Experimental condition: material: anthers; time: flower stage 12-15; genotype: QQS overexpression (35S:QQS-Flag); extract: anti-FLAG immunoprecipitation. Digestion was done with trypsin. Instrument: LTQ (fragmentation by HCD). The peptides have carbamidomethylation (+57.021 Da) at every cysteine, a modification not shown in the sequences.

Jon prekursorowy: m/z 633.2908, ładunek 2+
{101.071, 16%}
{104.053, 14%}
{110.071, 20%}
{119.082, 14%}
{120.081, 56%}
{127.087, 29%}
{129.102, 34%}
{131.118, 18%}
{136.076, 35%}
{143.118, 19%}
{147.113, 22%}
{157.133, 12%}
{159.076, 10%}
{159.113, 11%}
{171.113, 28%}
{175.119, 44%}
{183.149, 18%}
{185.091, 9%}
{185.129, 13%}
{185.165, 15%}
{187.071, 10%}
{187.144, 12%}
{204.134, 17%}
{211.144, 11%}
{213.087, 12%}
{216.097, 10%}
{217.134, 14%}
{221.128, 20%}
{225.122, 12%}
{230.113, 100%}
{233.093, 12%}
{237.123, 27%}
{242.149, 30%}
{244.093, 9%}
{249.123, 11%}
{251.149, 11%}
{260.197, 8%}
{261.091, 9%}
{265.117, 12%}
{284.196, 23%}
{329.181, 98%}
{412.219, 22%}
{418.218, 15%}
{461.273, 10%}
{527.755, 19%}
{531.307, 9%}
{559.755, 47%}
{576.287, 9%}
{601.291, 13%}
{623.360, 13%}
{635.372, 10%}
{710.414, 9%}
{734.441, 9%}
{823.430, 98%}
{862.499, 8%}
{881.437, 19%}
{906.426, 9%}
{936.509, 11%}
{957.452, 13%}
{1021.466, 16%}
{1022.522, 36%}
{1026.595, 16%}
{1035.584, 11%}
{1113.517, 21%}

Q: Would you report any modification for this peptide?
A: Yes. Modification entry: oxidation on M6.

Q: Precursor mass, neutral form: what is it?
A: From (m/z − 1.00728) × 2 we get 1264.567 Da.

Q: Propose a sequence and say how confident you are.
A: FPDNNM(+15.99)LGWR (99%)

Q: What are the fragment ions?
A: 120.081 = immonium F, 559.755 = y9 2+, 175.119 = y1, 527.755 = y9-CH4SO 2+, 1021.466 = y8, 418.218 = y3, 217.134 = a2, 104.053 = immonium M, 957.452 = y8-CH4SO, 601.291 = p-CH4SO 2+, 531.307 = y4, 906.426 = y7
Apparently also in the isolation window: TQVIPPLPEDR, charge 2, m/z 632.85; its peaks: 230.113 = b2, 329.181 = b3, 823.430 = y7, 936.509 = y8, 1035.584 = y9